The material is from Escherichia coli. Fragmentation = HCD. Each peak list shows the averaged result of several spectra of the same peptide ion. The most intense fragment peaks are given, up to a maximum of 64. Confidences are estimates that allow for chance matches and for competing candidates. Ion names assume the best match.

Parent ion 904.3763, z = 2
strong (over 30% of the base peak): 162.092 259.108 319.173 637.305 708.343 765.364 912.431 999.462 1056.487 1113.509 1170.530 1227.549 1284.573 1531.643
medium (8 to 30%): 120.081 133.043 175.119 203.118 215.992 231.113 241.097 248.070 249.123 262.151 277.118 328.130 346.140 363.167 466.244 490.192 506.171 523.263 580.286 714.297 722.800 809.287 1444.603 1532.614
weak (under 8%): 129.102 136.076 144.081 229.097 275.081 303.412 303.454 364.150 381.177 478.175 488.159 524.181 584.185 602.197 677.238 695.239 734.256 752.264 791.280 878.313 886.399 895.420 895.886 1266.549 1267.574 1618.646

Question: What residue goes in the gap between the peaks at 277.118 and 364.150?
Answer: Observed difference: 87.032. Matching residue: serine (S). Residue mass: 87.032.

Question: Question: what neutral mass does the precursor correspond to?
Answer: 1806.738 Da [(m/z − 1.00728) × 2].

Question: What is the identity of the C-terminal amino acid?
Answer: Arginine [R].

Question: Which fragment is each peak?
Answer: 175.119 is y1 +R | 262.151 is y2 +S | 319.173 is y3 +G | 466.244 is y4 +F | 523.263 is y5 +G | 580.286 is y6 +G | 637.305 is y7 +G | 708.343 is y8 +A | 765.364 is y9 +G | 912.431 is y10 +F | 999.462 is y11 +S | 1056.487 is y12 +G | 1113.509 is y13 +G | 1170.530 is y14 +G | 1227.549 is y15 +G | 1284.573 is y16 +G | 1444.603 is y17 +C[+57.0215] | 722.800 is y17^2 | 1531.643 is y18 +S | 277.118 is b2 +FS[+42.0106] | 364.150 is b3 +S | 524.181 is b4 +C[+57.0215] | 695.239 is b7 +GGG | 752.264 is b8 +G | 809.287 is b9 +G | 1266.549 is y16-H2O | 714.297 is y17-NH3^2 | 259.108 is b2-H2O | 346.140 is b3-H2O | 506.171 is b4-H2O | 677.238 is b7-H2O | 734.256 is b8-H2O | 791.280 is b9-H2O | 878.313 is b10-H2O | 249.123 is a2 | 229.097 is internal GGGG | 248.070 is internal SC[+57.0215] | 275.081 is internal C[+57.0215]GG | 363.167 is internal SFGA | 120.081 is Imm-F | 133.043 is Imm-C(cam)

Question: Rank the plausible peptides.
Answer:
#1 FS[+42.0106]SC[+57.0215]GGGGGSFGAGGGFGSR, 99%

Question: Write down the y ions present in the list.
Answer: y1, y2, y3, y4, y5, y6, y7, y8, y9, y10, y11, y12, y13, y14, y15, y16, y17 and y18.

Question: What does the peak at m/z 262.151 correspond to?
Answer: The ion y2 accounts for m/z 262.151: the last 2 residues (SR), charge 1+.

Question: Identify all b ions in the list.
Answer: b2, b3, b4, b7, b8 and b9.